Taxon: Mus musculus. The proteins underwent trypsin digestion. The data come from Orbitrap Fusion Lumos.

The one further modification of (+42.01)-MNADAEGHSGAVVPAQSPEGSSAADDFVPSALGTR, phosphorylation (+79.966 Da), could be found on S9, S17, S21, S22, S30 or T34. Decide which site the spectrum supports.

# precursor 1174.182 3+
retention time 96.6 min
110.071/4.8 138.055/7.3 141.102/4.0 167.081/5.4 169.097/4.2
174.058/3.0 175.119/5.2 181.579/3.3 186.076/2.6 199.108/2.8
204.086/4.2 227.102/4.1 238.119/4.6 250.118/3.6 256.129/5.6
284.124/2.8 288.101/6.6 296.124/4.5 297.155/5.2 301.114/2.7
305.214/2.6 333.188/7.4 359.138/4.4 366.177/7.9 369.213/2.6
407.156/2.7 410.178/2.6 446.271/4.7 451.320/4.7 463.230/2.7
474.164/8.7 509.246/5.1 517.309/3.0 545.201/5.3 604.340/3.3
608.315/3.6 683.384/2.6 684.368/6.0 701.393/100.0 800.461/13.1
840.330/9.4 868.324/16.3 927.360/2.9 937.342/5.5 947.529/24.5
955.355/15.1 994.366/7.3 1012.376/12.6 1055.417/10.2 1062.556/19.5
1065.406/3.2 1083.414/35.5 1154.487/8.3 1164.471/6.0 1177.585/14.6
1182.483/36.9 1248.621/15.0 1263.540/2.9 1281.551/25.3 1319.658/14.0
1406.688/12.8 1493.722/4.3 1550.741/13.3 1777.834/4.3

Judged by y15 at 1493.722 and y16 at 1550.741, the fit is to S17 and not to S21. Modification at S17 explains y14 at 1406.688, y15 at 1493.722 and y16 at 1550.741; modification at S22 does not. S17 accounts for b11 at 1083.414, b12 at 1182.483 and b13 at 1281.551, which S9 cannot do. S17 carries the modification: (+42.01)-MNADAEGHSGAVVPAQS(+79.97)PEGSSAADDFVPSALGTR.

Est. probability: 99%
Peak assignments: 175.119 is y1, 333.188 is y3, 446.271 is y4, 517.309 is y5, 604.340 is y6, 701.393 is y7, 800.461 is y8, 947.529 is y9, 1062.556 is y10, 1177.585 is y11, 1248.621 is y12, 1319.658 is y13, 1406.688 is y14, 1493.722 is y15, 1550.741 is y16, 174.058 is b1, 288.101 is b2, 359.138 is b3, 474.164 is b4, 545.201 is b5, 868.324 is b8, 955.355 is b9, 1012.376 is b10, 1083.414 is b11, 1182.483 is b12, 1281.551 is b13, 683.384 is y7-H2O, 684.368 is y7-NH3, 937.342 is b9-H2O, 994.366 is b10-H2O, 1065.406 is b11-H2O, 1164.471 is b12-H2O, 1263.540 is b13-H2O, 840.330 is a8, 927.360 is a9, 1055.417 is a11, 1154.487 is a12, 141.102 is PA-CO internal, 169.097 is PA internal, 199.108 is PE-CO internal, 227.102 is PE internal, 238.119 is PSA-H2O internal, 256.129 is PSA internal, 284.124 is PEG internal, 297.155 is PAQ internal, 301.114 is NAD internal, 369.213 is PSAL internal, 110.071 is immonium H